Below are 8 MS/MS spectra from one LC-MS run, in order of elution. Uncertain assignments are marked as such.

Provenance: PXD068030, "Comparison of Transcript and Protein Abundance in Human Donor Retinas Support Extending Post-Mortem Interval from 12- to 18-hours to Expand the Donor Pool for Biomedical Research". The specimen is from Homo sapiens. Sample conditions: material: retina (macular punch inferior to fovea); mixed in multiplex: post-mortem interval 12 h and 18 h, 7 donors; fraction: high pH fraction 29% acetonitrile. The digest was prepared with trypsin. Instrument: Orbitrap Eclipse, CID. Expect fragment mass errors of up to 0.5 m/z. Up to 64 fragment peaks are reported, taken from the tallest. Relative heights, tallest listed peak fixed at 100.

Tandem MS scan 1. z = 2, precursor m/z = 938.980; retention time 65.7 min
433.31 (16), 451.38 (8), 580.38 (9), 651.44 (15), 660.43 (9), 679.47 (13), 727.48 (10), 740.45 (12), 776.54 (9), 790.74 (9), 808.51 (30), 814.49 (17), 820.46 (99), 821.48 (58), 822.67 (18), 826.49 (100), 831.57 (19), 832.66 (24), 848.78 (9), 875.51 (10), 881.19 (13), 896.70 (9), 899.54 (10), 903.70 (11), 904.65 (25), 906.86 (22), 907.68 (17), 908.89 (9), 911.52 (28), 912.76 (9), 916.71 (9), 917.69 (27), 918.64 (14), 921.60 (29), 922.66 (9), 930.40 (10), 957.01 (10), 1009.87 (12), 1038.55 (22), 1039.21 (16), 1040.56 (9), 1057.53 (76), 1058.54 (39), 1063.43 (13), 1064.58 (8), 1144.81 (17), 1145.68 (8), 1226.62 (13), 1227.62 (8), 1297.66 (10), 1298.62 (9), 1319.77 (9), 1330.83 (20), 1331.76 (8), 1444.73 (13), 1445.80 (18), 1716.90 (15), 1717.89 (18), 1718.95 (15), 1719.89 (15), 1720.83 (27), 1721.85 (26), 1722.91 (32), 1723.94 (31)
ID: (+304.21)-QFAYQN(+0.98)SWGLTTR [98%]
PTMs: a TMTpro tag on the N-terminus and deamidation on N6; Formula: C79[13C]7H126N20[15N]2O25; Source protein: Bifunctional glutamate/proline--tRNA ligase (EPRS1, P07814); Precursor neutral mass: 1875.945 Da; Order not fixed by the main ion series: Q5-N6, S7-W8, G9-R13
Fragment matches: 820.46 -> y7 | 1057.53 -> b6 | 821.48 -> y7 isotope | 1058.54 -> b6 isotope | 1330.83 -> b8 | 814.49 -> b4 | 433.31 -> b1 | 651.44 -> b3 | 1063.43 -> y9 | 1226.62 -> y10 | 1444.73 -> y12 | 1297.66 -> y11 | 1040.56 -> b6-NH3 | 580.38 -> b2 | 1298.62 -> y11 isotope | 1227.62 -> y10 isotope | 1064.58 -> y9 isotope | 1331.76 -> b8 isotope

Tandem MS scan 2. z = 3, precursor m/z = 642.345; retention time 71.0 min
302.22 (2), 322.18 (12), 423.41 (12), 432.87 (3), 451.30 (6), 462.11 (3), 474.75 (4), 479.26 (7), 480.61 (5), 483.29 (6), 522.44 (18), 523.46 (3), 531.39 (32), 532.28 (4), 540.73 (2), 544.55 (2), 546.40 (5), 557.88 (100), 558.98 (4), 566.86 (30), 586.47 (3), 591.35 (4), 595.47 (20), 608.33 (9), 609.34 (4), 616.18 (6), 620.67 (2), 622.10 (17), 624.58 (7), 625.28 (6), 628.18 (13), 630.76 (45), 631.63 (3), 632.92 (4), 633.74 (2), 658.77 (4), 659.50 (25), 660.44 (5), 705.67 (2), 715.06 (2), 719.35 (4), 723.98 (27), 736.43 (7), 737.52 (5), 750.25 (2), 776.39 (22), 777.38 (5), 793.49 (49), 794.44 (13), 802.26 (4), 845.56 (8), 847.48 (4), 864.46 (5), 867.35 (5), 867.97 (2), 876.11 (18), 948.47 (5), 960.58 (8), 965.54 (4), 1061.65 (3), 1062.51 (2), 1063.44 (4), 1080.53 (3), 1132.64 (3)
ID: (+304.21)-LQIWDTAGQER(+0.98)FR [65%]; alternatively (+304.21)-LQLWDTAGQER(+0.98)FR [25%]
I/L variants: identical fragment masses.
Precursor neutral mass: 1924.013 Da
Fragment matches (top candidate): 557.88 -> b7-H2O^2+ | 793.49 -> y6 | 531.39 -> b6^2+ | 566.86 -> b7^2+ | 723.98 -> b10^2+ | 659.50 -> b3 | 776.39 -> y6-NH3 | 595.47 -> b8^2+ | 522.44 -> b6-H2O^2+ | 876.11 -> b12^2+ | 794.44 -> y6 isotope | 322.18 -> y2 | 608.33 -> y4 | 960.58 -> b5 | 845.56 -> b4 | 479.26 -> y3 | 736.43 -> y5 | 483.29 -> y8^2+ | 546.40 -> b2 | 660.44 -> b3 isotope | 777.38 -> y6-NH3 isotope | 864.46 -> y7 | 609.34 -> y4 isotope | 591.35 -> y4-NH3 | 847.48 -> y7-NH3 | 965.54 -> y8 | 719.35 -> y5-NH3 | 1080.53 -> y9 | 1132.64 -> b7 | 1061.65 -> b6 | 432.87 -> y7^2+

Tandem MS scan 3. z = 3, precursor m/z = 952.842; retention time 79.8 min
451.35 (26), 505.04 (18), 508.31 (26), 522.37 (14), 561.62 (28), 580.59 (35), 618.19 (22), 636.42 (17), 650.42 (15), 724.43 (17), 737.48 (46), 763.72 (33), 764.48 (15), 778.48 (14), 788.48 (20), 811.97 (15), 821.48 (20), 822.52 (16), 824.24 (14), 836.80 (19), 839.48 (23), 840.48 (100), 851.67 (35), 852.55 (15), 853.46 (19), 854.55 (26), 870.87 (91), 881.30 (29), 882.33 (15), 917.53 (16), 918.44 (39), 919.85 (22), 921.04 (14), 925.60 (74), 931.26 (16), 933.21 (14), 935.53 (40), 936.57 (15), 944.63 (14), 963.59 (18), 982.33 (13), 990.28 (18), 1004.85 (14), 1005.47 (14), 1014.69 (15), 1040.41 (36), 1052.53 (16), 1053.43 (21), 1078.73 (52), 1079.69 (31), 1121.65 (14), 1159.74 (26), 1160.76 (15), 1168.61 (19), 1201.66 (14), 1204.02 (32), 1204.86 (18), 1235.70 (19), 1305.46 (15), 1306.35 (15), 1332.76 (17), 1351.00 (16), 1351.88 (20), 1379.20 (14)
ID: (+304.21)-N(+0.98)NQFQALLQYGDPVNAQQAK(+304.21) [35%]; alternatively (+304.21)-NN(+0.98)QFQALLQYGDPVNAQQAK(+304.21) [30%]; alternatively (+304.21)-NNQ(+0.98)FQALLQYGDPVNAQQAK(+304.21) [5%]; alternatively (+304.21)-NNQFQ(+0.98)ALLQYGDPVNAQQAK(+304.21) [5%]
Positional isomers that this scan does not fully resolve.
Precursor neutral mass: 2855.504 Da
Fragment matches (top candidate): 840.48 -> b12-H2O^2+ | 1040.41 -> b16^2+ | 580.59 -> y8^2+ | 763.72 -> b10^2+ | 1204.02 -> b19^2+ | 1159.74 -> y8 | 451.35 -> y1 | 963.59 -> y6 | 811.97 -> y12^2+ | 1160.76 -> y8 isotope | 650.42 -> y3 | 1121.65 -> b7 | 778.48 -> y4 | 1004.85 -> b15^2+ | 522.37 -> y2

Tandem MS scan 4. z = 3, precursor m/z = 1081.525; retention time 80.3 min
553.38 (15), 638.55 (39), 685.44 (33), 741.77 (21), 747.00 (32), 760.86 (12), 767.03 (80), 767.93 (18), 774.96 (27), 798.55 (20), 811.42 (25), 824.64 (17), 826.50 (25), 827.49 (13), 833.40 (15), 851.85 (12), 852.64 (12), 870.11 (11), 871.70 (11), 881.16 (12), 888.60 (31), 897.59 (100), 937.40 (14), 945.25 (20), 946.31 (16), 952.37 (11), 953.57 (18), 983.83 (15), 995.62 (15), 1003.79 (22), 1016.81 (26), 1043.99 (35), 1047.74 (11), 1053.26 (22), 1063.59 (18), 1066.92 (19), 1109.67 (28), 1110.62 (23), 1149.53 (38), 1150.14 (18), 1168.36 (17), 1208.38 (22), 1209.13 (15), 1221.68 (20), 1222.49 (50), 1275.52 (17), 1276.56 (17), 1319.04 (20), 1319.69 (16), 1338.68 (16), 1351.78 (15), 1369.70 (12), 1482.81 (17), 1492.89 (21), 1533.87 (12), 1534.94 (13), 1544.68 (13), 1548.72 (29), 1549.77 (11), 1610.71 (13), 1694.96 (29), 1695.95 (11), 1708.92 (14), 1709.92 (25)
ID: (+304.21)-TYSWDNAQVILVGNK(+304.21)C(+47.98)DMEDER [20%]; alternatively (+304.21)-TYSWDNAQVLLVGNK(+304.21)C(+47.98)DMEDER [20%]
I/L variants: identical fragment masses.
Precursor neutral mass: 3241.553 Da
Fragment matches (top candidate): 1149.53 -> b15^2+ | 685.44 -> b9^2+ | 1548.72 -> y10 | 1694.96 -> b12 | 774.96 -> y10^2+ | 945.25 -> y7 | 798.55 -> b11^2+ | 1482.81 -> b10 | 824.64 -> y11^2+ | 1351.78 -> b9-H2O | 937.40 -> y13^2+ | 1534.94 -> b21^2+ | 881.16 -> y12^2+ | 1369.70 -> b9 | 1695.95 -> b12 isotope | 1549.77 -> y10 isotope

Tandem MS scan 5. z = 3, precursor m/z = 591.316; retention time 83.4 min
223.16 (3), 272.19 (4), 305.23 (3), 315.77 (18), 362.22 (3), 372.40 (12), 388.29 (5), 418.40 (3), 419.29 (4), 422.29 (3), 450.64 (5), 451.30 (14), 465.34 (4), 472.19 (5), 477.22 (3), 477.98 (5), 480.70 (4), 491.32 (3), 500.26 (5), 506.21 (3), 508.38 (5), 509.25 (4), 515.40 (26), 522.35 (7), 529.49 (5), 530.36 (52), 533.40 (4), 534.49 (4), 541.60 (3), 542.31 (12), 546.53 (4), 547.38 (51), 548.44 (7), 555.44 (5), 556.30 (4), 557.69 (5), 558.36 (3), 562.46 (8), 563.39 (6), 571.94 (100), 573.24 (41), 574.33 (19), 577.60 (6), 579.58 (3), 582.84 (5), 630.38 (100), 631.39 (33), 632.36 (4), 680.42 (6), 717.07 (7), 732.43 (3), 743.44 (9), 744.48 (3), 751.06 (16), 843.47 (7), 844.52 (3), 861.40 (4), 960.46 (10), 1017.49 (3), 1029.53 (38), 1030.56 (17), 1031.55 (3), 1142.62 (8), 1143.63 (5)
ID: (+304.21)-IFDYGEIPNFPR [99%]
PTMs: a TMTpro tag on the N-terminus; Formula: C78[13C]7H123N17[15N]2O22; Source protein: Purine nucleoside phosphorylase (PNP, P00491); Precursor neutral mass: 1770.926 Da; Order not fixed by the main ion series: F2-D3, G5-E6, P11-R12
Fragment matches: 630.38 -> y5 | 571.94 -> b7^2+ | 1029.53 -> b6 | 631.39 -> y5 isotope | 515.40 -> b6^2+ | 315.77 -> y5^2+ | 1030.56 -> b6 isotope | 751.06 -> b10^2+ | 372.40 -> y6^2+ | 743.44 -> y6 | 1142.62 -> b7 | 843.47 -> b4 | 680.42 -> b3 | 1143.63 -> b7 isotope | 533.40 -> y4 | 419.29 -> y3 | 272.19 -> y2 | 465.34 -> y8^2+ | 744.48 -> y6 isotope | 418.40 -> b1 | 844.52 -> b4 isotope

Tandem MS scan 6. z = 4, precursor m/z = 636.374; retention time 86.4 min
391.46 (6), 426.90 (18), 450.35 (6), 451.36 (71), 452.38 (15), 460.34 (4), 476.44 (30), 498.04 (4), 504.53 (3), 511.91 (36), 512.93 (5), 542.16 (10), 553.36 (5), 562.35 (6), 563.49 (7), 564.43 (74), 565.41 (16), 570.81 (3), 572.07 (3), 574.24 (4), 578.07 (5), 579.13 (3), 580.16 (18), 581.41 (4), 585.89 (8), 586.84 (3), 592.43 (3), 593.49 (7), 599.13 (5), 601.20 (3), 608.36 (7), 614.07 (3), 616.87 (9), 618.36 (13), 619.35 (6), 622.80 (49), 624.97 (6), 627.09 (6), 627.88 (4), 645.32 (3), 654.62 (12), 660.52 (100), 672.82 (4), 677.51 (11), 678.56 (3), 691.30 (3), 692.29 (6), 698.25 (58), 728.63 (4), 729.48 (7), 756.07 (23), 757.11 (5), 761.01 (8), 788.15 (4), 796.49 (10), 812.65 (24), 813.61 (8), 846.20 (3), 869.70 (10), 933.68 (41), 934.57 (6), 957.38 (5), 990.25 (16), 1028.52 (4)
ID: (+304.21)-HILLAVAN(+0.98)DEELNQLLK(+304.21) [95%]
PTMs: a TMTpro tag on the N-terminus, deamidation on N8 and a TMTpro tag on K17; Formula: C102[13C]14H194N24[15N]4O34; Precursor neutral mass: 2541.467 Da; Order not fixed by the main ion series: H1-A5, N8-D9
Fragment matches: 564.43 -> y2 | 451.36 -> y1 | 933.68 -> b14^2+ | 511.91 -> b7^2+ | 476.44 -> b6^2+ | 812.65 -> b12^2+ | 756.07 -> b11^2+ | 426.90 -> b5^2+ | 565.41 -> y2 isotope | 990.25 -> b15^2+ | 452.38 -> y1 isotope | 618.36 -> b9-NH3^2+ or b9-H2O^2+ | 677.51 -> y3 | 869.70 -> b13^2+ | 796.49 -> y11^2+ | 761.01 -> y10^2+ | 627.09 -> b9^2+ | 678.56 -> y3 isotope

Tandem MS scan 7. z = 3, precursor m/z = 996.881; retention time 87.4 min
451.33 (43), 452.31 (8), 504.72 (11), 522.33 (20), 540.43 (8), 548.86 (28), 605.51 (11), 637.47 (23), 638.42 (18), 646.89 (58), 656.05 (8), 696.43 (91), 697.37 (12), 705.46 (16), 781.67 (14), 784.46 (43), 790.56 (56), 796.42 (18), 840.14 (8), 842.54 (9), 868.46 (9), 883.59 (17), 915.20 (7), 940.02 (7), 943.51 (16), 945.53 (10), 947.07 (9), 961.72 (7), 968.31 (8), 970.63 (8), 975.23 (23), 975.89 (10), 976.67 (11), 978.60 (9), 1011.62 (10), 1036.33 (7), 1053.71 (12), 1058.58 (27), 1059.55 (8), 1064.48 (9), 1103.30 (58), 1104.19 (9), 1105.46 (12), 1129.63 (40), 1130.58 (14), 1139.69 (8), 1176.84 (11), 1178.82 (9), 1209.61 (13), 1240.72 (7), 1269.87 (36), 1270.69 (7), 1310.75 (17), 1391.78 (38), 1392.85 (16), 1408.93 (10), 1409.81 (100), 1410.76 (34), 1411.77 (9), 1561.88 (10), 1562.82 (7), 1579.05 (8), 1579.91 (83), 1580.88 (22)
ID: (+304.21)-GSQQYR(+0.98)ALTVPELTQQVFDAK(+304.21) [90%]
PTMs: a TMTpro tag on the N-terminus, citrullination on R6 and a TMTpro tag on K21; Formula: C121[13C]14H216N30[15N]4O41; Source protein: Tubulin beta chain (TUBB, P07437); Precursor neutral mass: 2987.621 Da; Order not fixed by the main ion series: G1-Y5, R6-A7, P11-L13
Fragment matches: 1409.81 -> b10 | 696.43 -> b10-H2O^2+ | 1579.91 -> y11 | 1103.30 -> b17^2+ | 790.56 -> y11^2+ | 451.33 -> y1 | 784.46 -> y4 | 1391.78 -> b10-H2O | 1269.87 -> b20^2+ | 1410.76 -> b10 isotope | 548.86 -> b7^2+ | 637.47 -> y3 | 1580.88 -> y11 isotope | 522.33 -> y2 | 1310.75 -> b9 | 883.59 -> y5 | 1392.85 -> b10-H2O isotope | 705.46 -> b4 or b10^2+ | 781.67 -> y11-H2O^2+ | 1209.61 -> b8 | 1053.71 -> b16^2+ | 605.51 -> b8^2+ | 1176.84 -> b18^2+ | 1011.62 -> y6 | 1561.88 -> y11-H2O | 947.07 -> y14^2+ | 868.46 -> b5 | 840.14 -> y12^2+ | 1139.69 -> y7 | 452.31 -> y1 isotope | 656.05 -> b9^2+ | 1562.82 -> y11-H2O isotope | 1240.72 -> y8

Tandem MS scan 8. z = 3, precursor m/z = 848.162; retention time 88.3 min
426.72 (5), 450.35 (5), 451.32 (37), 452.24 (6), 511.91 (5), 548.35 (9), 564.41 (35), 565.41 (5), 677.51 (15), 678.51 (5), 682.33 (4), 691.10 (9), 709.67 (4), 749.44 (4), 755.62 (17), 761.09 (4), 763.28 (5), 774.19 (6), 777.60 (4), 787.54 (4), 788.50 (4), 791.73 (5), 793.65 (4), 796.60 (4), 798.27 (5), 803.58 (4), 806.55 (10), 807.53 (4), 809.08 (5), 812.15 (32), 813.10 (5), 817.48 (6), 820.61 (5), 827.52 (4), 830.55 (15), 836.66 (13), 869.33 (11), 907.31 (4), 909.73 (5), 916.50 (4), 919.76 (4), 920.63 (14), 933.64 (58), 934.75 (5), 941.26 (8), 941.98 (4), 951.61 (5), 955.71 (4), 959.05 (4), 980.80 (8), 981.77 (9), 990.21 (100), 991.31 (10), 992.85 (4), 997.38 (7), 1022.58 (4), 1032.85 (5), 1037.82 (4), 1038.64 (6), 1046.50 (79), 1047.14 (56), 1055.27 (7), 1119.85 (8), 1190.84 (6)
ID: (+304.21)-HILLAVANDEELN(+0.98)QLLK(+304.21) [50%]; alternatively (+304.21)-HILLAVANDEELNQ(+0.98)LLK(+304.21) [30%]; alternatively (+304.21)-HILLAVAN(+0.98)DEELNQLLK(+304.21) [20%]
Positional isomers that this scan does not fully resolve.
Precursor neutral mass: 2541.464 Da
Fragment matches (top candidate): 990.21 -> b15^2+ | 1046.50 -> b16^2+ | 933.64 -> b14^2+ | 451.32 -> y1 | 564.41 -> y2 | 812.15 -> b12^2+ | 755.62 -> b11^2+ | 677.51 -> y3 | 920.63 -> y5 | 869.33 -> b13^2+ | 691.10 -> b10^2+ | 452.24 -> y1 isotope | 951.61 -> b6 | 565.41 -> y2 isotope | 678.51 -> y3 isotope | 1022.58 -> b7 | 761.09 -> y10^2+ | 796.60 -> y11^2+